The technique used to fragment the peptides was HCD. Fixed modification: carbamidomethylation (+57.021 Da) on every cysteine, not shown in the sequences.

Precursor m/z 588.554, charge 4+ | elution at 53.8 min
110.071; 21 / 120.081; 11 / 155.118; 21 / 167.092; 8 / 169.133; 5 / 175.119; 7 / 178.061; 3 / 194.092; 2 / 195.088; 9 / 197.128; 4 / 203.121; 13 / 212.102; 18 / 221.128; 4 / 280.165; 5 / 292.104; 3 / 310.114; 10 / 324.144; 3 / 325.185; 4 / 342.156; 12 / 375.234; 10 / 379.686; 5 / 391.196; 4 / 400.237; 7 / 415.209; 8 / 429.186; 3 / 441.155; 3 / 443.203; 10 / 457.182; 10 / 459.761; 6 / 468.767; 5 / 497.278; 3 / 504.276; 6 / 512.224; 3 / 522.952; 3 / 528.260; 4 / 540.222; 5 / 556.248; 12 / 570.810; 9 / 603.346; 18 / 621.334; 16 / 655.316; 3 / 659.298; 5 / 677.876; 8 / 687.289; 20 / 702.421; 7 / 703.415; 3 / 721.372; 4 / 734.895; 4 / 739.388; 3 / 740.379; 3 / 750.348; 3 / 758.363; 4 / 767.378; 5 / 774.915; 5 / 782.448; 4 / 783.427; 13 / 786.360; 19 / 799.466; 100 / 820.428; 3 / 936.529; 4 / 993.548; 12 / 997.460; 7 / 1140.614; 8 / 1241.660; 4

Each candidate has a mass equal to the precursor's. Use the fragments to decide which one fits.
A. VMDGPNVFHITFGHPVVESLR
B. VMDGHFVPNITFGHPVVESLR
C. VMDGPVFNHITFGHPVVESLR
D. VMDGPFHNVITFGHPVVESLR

The answer is B. The b and y ion matches total 17 for A, 22 for B, 17 for C and 17 for D.

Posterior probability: 99%
Peaks accounted for: {"110.071": "imm. H", "120.081": "imm. F", "167.092": "internal GH-CO", "169.133": "internal VP-CO", "175.119": "y1+", "195.088": "internal GH", "197.128": "internal VP", "203.121": "a2+", "212.102": "internal PN", "310.114": "internal DGH", "325.185": "internal PNI", "342.156": "internal GHF", "375.234": "y3+", "400.237": "y7++", "441.155": "internal MDGH", "443.203": "internal TFGH", "457.182": "internal DGHF", "459.761": "y8-H2O++", "468.767": "y8++", "497.278": "y9++", "504.276": "y4+", "512.224": "a5+", "540.222": "b5+", "570.810": "y10++", "603.346": "y5+", "621.334": "y11++", "659.298": "a6+", "677.876": "y12++", "687.289": "b6+", "702.421": "y6+", "734.895": "y13++", "758.363": "a7+", "774.915": "y14-NH3++", "782.448": "y7-NH3+", "783.427": "y14++", "786.360": "b7+", "799.466": "y7+", "936.529": "y8+", "993.548": "y9+", "997.460": "b9+", "1140.614": "y10+", "1241.660": "y11+"}